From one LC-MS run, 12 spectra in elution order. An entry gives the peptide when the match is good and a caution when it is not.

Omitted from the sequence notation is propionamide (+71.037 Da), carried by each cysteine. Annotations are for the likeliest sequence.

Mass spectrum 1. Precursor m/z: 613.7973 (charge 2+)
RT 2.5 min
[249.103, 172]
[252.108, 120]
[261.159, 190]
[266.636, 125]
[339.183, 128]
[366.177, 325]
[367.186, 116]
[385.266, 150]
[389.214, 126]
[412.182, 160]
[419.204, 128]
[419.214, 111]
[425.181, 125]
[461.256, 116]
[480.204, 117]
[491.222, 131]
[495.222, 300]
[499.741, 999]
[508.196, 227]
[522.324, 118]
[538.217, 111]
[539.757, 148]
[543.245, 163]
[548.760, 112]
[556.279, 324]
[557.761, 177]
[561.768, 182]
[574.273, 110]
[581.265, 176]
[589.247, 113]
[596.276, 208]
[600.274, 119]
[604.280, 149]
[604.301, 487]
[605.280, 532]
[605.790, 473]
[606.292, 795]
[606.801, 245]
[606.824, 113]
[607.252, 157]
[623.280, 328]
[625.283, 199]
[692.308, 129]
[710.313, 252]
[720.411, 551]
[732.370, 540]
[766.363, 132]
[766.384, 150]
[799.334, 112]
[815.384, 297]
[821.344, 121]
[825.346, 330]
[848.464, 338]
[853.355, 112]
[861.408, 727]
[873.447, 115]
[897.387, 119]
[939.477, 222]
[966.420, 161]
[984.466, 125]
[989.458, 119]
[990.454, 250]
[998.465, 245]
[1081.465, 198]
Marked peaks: none made
Leading candidate: unidentified
Measured neutral mass: 1225.580 Da

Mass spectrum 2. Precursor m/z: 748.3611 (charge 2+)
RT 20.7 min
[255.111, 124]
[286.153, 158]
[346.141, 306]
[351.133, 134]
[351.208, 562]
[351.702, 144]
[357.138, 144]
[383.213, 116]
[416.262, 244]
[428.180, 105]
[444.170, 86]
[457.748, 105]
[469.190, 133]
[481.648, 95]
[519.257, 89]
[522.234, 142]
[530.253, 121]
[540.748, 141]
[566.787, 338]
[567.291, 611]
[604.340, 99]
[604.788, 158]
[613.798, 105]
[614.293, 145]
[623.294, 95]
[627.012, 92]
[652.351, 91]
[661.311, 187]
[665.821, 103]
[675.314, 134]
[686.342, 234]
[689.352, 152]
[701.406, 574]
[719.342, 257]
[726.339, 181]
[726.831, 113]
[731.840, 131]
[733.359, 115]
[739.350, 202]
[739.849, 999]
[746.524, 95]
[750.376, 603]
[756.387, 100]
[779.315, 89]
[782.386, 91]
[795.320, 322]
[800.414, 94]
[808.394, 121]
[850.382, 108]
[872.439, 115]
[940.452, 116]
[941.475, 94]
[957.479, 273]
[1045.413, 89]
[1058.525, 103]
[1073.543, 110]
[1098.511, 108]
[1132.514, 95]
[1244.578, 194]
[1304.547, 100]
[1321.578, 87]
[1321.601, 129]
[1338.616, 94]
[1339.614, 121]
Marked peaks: none made
Leading candidate: not identified
Measured neutral mass: 1494.708 Da

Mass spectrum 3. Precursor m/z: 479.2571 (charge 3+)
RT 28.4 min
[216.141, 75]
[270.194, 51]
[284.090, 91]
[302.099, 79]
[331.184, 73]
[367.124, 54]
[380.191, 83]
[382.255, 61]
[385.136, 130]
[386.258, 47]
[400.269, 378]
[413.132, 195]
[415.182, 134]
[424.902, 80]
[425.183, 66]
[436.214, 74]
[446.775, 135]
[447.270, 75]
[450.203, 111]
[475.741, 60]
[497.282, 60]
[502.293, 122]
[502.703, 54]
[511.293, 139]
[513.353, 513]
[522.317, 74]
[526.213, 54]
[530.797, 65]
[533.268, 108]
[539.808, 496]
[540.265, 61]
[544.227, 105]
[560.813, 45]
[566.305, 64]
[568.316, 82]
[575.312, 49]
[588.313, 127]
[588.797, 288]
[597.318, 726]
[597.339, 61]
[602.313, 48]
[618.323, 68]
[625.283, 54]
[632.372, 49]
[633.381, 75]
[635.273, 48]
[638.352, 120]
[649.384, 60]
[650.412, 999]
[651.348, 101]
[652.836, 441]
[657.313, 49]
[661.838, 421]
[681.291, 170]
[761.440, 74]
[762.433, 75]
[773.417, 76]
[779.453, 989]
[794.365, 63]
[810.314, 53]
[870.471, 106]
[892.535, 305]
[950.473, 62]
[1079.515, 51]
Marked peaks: none made
Leading candidate: none found
Measured neutral mass: 1434.749 Da

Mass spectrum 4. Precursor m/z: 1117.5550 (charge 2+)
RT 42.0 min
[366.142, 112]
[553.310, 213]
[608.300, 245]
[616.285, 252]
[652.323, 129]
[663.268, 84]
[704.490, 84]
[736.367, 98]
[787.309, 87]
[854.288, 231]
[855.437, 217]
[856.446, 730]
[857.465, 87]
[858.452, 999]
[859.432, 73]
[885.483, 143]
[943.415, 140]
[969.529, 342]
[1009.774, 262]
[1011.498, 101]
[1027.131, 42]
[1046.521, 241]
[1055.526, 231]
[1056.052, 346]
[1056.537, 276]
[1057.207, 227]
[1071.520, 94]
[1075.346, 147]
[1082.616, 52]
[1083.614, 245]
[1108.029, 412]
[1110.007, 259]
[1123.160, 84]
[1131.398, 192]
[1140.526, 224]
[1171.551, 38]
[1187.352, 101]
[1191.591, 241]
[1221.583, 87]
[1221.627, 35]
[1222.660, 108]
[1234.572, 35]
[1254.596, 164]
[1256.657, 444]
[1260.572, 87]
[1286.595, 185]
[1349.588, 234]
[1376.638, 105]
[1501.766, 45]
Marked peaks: none made
Leading candidate: no reliable match
Measured neutral mass: 2233.095 Da

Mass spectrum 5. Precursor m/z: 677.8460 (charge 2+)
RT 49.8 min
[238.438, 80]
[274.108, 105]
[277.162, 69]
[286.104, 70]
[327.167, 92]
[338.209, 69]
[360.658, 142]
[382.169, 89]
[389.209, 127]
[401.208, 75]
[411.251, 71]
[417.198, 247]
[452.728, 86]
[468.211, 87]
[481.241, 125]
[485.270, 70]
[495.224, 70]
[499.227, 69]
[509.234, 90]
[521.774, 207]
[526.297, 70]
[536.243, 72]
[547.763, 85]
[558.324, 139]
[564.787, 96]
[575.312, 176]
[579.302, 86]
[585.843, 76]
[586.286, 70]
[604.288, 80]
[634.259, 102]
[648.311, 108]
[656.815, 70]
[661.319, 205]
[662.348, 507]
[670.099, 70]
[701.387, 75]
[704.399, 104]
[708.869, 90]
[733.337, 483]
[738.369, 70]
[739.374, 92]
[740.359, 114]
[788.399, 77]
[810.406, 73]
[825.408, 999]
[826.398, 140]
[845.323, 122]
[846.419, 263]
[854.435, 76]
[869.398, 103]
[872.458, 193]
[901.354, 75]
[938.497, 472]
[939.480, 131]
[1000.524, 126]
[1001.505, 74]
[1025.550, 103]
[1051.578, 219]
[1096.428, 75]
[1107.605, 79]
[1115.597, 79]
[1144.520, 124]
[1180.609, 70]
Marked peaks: 286.104 -> b3-18 | 417.198 -> b4 | 526.297 -> y9^2+ | 575.312 -> y5 | 662.348 -> y6 | 825.408 -> y7 | 938.497 -> y8 | 1051.578 -> y9 | 1180.609 -> y10
Leading candidate: SSELIYSGELTR
ID confidence: very strong
Could also be: -
Calculated monoisotopic mass: 1353.6776 Da; Error: -0.1 ppm; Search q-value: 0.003; Measured neutral mass: 1353.677 Da; Order not fixed by the main ion series: G8-R12

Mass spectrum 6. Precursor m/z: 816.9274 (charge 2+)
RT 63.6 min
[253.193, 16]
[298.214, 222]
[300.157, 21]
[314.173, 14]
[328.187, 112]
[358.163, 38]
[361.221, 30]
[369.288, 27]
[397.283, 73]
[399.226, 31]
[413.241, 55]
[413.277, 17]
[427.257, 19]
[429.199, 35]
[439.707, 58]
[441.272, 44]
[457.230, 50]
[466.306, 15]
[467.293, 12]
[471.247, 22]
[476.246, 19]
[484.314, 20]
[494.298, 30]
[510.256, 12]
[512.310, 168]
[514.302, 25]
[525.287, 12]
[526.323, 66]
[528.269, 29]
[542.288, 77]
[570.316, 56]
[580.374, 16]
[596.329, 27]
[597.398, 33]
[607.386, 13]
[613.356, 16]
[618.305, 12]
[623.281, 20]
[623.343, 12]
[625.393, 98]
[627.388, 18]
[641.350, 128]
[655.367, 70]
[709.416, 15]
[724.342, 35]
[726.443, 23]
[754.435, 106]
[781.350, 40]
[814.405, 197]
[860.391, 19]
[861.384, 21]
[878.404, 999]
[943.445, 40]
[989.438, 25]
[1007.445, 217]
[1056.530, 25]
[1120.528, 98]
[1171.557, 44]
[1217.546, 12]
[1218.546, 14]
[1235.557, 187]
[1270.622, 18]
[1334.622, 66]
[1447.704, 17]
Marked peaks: none made
Leading candidate: no peptide assigned
Measured neutral mass: 1631.840 Da
A peptide near this m/z would explain some peaks: AILVDLEPGTM[+15.9949]DSVR, 2+, precursor 816.42. Ions: 298.214 -> b3 | 361.221 -> y3 | 397.283 -> b4 | 476.246 -> y4 | 512.310 -> b5 | 623.281 -> y5 | 625.393 -> b6 | 754.435 -> b7 | 781.350 -> y7 | 878.404 -> y8 | 1007.445 -> y9 | 1120.528 -> y10 | 1235.557 -> y11 | 1334.622 -> y12 | 1447.704 -> y13

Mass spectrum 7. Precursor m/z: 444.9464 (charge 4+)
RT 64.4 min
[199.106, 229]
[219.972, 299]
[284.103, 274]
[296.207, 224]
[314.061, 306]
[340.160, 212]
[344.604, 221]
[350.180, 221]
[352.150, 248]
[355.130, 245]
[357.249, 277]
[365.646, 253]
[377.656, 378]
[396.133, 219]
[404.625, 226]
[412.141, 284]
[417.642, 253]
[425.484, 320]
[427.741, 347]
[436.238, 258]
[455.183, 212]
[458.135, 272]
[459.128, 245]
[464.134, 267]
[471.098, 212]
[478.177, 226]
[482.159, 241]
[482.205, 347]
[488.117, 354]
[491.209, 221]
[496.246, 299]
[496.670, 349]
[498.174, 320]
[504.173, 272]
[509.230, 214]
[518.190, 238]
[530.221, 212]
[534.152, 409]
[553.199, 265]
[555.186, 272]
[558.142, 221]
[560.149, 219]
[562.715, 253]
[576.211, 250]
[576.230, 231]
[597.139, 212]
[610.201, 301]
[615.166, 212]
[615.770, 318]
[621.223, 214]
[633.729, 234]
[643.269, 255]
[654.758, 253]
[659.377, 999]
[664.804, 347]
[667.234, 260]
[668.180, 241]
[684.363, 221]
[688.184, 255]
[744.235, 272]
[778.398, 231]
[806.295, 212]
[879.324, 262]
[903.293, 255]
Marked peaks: none made
Leading candidate: not identified
Measured neutral mass: 1775.756 Da

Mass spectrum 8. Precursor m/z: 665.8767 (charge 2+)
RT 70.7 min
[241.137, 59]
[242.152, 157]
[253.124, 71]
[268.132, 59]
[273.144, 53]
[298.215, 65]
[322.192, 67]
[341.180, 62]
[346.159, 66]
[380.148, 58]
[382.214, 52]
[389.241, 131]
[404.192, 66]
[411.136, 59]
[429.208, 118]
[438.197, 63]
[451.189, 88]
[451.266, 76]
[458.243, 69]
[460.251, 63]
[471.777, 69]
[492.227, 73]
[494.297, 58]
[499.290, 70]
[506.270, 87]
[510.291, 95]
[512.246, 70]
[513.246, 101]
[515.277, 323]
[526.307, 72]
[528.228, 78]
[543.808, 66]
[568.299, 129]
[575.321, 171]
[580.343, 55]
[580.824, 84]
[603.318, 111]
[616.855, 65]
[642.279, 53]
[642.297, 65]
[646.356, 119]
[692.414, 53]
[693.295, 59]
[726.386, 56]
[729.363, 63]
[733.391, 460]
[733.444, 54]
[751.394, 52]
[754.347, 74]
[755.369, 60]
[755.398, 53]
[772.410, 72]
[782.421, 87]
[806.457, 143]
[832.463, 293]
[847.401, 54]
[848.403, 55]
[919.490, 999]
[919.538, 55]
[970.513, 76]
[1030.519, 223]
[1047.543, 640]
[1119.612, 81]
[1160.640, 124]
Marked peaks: none made
Leading candidate: no reliable match
Measured neutral mass: 1329.739 Da

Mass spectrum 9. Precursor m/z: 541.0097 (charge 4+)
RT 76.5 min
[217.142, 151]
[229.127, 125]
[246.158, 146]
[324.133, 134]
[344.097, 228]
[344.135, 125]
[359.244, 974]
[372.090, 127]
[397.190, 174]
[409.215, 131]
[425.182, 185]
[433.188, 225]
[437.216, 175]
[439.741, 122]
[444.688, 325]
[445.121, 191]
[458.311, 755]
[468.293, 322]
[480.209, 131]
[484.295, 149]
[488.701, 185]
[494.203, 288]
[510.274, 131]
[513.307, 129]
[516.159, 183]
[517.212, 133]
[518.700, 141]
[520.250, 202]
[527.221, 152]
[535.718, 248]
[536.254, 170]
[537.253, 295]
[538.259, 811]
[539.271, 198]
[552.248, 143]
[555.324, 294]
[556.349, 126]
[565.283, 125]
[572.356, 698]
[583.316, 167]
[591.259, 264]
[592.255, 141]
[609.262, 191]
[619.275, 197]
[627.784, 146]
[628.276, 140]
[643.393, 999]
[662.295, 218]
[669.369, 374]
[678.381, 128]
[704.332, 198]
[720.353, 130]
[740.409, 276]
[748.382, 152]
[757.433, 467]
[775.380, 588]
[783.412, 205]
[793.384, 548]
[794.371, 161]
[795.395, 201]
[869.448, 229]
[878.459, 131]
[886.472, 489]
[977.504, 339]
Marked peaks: none made
Leading candidate: unassigned
Measured neutral mass: 2160.010 Da

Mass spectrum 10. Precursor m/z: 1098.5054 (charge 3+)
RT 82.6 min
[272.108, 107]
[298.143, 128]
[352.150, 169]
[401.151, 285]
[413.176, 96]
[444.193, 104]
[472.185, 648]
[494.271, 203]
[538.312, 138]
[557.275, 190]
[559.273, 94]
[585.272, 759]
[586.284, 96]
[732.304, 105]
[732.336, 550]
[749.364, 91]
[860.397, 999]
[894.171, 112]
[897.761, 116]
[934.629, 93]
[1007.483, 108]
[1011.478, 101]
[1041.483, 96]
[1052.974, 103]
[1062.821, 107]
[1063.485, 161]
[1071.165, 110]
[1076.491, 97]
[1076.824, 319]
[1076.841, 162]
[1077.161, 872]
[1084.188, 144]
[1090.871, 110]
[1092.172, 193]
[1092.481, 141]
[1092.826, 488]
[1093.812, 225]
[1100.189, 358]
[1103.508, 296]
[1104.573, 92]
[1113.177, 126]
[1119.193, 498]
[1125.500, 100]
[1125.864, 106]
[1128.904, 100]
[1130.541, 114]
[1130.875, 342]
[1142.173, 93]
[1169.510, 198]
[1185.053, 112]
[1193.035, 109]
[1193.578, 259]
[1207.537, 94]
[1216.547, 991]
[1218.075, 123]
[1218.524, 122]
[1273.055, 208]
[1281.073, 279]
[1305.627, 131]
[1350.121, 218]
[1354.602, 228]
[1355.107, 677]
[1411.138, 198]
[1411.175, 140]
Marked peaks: none made
Leading candidate: no confident match
Measured neutral mass: 3292.494 Da

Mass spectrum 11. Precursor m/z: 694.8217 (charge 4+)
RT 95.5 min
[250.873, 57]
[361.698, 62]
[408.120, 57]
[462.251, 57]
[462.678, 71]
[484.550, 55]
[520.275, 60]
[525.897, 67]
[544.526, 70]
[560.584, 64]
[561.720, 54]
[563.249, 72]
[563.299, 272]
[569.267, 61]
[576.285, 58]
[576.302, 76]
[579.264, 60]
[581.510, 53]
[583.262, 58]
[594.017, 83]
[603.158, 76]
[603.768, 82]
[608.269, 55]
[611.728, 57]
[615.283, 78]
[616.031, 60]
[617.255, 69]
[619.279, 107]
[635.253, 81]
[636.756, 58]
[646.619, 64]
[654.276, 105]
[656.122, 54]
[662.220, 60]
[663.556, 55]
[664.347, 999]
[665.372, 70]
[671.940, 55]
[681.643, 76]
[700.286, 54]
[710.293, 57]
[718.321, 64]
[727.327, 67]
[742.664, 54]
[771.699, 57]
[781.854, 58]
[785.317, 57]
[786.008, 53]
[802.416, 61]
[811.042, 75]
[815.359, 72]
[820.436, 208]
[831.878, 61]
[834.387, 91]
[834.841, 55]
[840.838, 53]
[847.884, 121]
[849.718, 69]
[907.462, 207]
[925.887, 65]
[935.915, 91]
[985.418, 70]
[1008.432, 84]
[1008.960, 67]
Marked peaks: none made
Leading candidate: unidentified
Measured neutral mass: 2775.258 Da

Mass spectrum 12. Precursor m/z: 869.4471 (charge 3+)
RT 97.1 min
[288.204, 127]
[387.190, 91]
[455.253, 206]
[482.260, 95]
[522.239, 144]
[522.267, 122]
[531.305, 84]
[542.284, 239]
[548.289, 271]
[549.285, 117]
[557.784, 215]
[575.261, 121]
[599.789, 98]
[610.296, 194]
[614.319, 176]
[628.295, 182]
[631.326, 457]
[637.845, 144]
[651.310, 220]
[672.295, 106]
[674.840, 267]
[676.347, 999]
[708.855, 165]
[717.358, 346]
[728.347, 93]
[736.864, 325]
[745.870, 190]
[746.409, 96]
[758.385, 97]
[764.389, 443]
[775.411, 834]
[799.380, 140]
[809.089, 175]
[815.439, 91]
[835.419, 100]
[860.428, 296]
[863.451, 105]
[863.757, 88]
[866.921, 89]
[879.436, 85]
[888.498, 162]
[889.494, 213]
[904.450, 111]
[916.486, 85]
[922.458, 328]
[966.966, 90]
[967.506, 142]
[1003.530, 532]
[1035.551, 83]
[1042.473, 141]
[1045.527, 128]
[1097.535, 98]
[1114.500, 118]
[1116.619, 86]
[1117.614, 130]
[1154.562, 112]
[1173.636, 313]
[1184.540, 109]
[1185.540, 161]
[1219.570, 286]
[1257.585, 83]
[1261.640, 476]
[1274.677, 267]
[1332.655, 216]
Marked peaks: 549.285 -> b6-18 | 708.855 -> y14^2+ | 758.385 -> y7-17 | 764.389 -> y24^3+ | 775.411 -> y7 | 863.451 -> p-18^3+ | 863.757 -> p-17^3+ | 966.966 -> b21^2+ | 1261.640 -> b14
Leading candidate: LAMGPPPLGLGDAAGDGRGQTGQEKGR
ID confidence: weak
Could also be: -
Measured neutral mass: 2605.319 Da

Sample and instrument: Taxon: Homo sapiens. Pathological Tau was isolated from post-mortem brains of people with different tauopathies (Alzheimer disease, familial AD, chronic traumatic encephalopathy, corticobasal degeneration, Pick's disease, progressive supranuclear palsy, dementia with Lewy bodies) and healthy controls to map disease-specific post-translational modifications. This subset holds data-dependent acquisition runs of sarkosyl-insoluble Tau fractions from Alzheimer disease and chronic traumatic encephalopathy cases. Sample details: material: cerebral cortex; clinical group: chronic traumatic encephalopathy; extract: sarkosyl-insoluble fraction. The protein sample was treated with trypsin for digestion. The experiment used timsTOF Pro as its mass spectrometer.